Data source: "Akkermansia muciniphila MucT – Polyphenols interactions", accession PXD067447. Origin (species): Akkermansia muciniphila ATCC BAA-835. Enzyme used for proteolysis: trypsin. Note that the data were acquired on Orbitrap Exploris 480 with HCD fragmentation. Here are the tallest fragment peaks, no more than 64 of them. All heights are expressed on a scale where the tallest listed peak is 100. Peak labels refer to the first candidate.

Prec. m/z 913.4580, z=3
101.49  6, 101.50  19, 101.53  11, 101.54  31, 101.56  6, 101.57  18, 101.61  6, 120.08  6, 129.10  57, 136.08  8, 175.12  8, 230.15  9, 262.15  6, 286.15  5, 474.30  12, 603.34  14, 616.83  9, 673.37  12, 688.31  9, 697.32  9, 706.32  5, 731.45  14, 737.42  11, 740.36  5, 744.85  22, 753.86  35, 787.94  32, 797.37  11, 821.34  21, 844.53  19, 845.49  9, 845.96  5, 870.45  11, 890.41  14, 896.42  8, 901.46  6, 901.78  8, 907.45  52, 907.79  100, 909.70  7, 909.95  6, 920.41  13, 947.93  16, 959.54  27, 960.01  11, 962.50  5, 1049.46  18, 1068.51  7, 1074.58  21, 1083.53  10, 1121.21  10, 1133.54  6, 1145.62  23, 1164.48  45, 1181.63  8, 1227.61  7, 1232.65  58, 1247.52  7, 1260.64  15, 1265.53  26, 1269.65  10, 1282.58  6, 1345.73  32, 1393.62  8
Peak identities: imm(F) at 120.08, y1+ at 175.12, internal-TK at 230.15, y2+ at 262.15, b2+ at 286.15, y4+ at 474.30, y5+ at 603.34, y11++ at 616.83, y12++ at 673.37, b6-H2O+ at 688.31, b12++ at 697.32, b6+ at 706.32, y6+ at 731.45, y13++ at 737.42, b13-H2O++ at 744.85, b13++ at 753.86, y14++ at 787.94, b14++ at 797.37, b7+ at 821.34, y7+ at 844.53, b16++ at 890.41, y16-NH3++ at 901.46, precursor-H2O+++ at 907.45, precursor-NH3+++ at 907.79, b8+ at 920.41, b17++ at 947.93, y8+ at 959.54, b9+ at 1049.46, b19++ at 1068.51, y9+ at 1074.58, y10+ at 1145.62, b10+ at 1164.48, y11+ at 1232.65, b11-H2O+ at 1247.52, b11+ at 1265.53, y12+ at 1345.73, b12+ at 1393.62
Top candidate: ERFGSEDVEDTKLSADDLKELVSR
P(correct): 99%
Runners-up: n/a
Calculated monoisotopic mass: 2737.3406 Da
Cleavages seen: 18 of 23
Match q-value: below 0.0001
Taxon: Akkermansia muciniphila
Neutral mass: 2737.352 Da
Order taken from the database: E1-R2, F3-E6, L21-V22